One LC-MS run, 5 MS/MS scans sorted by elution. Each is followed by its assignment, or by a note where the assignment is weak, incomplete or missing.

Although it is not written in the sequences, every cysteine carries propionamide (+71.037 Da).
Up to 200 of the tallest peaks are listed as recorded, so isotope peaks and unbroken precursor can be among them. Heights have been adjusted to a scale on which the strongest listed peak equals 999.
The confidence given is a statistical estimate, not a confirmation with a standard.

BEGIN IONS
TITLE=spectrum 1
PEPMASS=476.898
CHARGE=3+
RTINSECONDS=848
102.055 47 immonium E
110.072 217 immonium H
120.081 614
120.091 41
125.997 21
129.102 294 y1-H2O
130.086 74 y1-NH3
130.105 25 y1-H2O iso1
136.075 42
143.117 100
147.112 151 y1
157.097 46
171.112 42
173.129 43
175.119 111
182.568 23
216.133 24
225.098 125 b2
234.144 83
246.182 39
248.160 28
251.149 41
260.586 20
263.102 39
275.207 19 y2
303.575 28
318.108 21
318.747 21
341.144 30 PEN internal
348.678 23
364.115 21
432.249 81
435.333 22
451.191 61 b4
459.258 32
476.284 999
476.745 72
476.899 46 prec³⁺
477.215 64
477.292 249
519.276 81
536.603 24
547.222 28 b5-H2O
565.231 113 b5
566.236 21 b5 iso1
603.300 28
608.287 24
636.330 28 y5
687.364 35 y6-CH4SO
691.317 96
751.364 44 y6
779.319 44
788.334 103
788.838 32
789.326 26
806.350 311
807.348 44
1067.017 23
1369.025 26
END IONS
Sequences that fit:
1) HSPENLDDM[Oxidation]VKK: high, 98%
Molecular formula: C59H97N17O22S | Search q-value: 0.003 | Source protein: Complex I assembly factor ACAD9, mitochondrial (ACAD9, A0A3Q1MP25)

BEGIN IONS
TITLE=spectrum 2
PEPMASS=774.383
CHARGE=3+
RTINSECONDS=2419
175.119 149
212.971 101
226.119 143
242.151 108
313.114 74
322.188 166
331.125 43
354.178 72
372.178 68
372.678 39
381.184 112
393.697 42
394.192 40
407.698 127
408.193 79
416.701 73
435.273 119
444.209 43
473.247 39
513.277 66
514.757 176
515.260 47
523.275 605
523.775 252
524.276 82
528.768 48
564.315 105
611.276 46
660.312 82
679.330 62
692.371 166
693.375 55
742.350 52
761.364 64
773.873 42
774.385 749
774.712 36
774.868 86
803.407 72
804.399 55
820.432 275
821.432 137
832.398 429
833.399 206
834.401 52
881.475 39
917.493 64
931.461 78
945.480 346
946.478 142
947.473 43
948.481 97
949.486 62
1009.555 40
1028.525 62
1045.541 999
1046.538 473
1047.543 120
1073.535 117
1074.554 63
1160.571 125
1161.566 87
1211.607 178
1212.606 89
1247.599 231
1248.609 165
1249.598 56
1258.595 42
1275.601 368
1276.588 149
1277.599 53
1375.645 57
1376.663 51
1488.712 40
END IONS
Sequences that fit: unidentified
A peptide near this m/z would explain some peaks: IRENM[Oxidation]TALQSDPQQQELFR (3+, m/z 774.05): y1 175.12, y2 322.19, y3 435.27, b4 513.28, y4 564.32, b5 660.31, y5 692.37, b6 761.36, y6 820.43, b7 832.40, b8 945.48, y8 1045.54, b9 1073.54, b10 1160.57, y10 1247.60, b11 1275.60

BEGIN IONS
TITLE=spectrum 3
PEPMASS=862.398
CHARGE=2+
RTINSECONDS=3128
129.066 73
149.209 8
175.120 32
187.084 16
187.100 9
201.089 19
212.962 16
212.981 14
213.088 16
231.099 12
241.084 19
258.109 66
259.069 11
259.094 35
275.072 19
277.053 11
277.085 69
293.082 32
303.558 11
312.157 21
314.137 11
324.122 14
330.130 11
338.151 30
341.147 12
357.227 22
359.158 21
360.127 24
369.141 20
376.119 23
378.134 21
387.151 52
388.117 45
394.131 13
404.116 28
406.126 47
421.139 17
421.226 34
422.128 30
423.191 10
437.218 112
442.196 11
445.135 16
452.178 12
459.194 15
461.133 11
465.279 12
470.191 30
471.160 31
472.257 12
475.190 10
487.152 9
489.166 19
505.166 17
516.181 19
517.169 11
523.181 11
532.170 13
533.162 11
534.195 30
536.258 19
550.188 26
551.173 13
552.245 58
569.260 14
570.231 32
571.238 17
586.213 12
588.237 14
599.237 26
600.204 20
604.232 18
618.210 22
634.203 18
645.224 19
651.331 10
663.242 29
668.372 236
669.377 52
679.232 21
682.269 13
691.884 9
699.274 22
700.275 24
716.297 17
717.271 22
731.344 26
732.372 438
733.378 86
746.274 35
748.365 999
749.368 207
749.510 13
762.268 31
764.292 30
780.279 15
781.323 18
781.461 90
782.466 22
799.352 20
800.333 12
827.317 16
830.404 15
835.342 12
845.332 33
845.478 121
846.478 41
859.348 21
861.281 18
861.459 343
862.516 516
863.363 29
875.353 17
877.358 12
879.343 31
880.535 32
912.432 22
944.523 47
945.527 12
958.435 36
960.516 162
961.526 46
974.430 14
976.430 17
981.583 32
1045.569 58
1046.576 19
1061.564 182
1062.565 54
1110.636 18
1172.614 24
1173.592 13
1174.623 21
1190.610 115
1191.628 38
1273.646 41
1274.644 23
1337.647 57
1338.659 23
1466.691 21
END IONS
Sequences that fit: unidentified

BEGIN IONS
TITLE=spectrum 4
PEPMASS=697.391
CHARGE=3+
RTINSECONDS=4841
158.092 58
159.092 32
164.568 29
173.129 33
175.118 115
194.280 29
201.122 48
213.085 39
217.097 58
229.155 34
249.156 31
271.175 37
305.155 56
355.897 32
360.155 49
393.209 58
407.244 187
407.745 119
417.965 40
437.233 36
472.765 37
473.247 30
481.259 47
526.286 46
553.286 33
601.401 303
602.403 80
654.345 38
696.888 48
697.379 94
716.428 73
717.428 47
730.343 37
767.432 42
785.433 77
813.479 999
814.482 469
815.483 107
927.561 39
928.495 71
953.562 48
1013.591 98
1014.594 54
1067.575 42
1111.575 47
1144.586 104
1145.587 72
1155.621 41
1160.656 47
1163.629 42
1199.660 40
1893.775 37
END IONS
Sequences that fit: no peptide assigned

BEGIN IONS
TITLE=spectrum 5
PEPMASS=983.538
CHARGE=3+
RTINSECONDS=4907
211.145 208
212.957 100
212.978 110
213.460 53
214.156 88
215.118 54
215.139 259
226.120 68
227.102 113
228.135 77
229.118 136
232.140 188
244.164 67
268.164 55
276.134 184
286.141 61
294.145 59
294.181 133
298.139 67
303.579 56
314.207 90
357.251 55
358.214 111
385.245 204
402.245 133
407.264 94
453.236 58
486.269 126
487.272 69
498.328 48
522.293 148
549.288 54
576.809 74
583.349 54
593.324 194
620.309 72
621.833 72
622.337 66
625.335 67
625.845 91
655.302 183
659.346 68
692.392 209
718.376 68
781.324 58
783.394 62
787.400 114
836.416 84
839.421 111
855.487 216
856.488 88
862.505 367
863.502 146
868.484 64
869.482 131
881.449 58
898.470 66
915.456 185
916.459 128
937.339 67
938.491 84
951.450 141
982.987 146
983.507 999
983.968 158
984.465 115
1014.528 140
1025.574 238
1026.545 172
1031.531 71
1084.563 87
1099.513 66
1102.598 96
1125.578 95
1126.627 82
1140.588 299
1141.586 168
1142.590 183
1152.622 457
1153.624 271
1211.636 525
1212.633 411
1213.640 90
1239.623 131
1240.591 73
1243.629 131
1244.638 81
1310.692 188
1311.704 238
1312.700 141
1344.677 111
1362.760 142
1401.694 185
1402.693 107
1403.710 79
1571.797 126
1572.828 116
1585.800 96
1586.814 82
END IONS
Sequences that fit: no peptide assigned
A peptide near this m/z would explain some peaks: TIVAINKDPEAPIFQVADYGIVADLFK (3+, m/z 983.20): b2 215.14, y2 294.18, b3 314.21, b4 385.25, y3 407.26, b5 498.33, y4 522.29, y8 862.51, y10 1140.59, b11 1152.62, y11 1211.64, y12 1310.69, b13 1362.76

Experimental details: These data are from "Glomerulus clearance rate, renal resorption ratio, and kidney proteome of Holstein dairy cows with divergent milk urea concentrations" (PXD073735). The origin of the sample is Bos taurus. Recorded for this sample: strain: German Holstein; material: kidney cortex and medulla; medium: total mixed ration, 15% crude protein. The enzyme used for digestion was trypsin. Acquisition instrument: Q Exactive HF.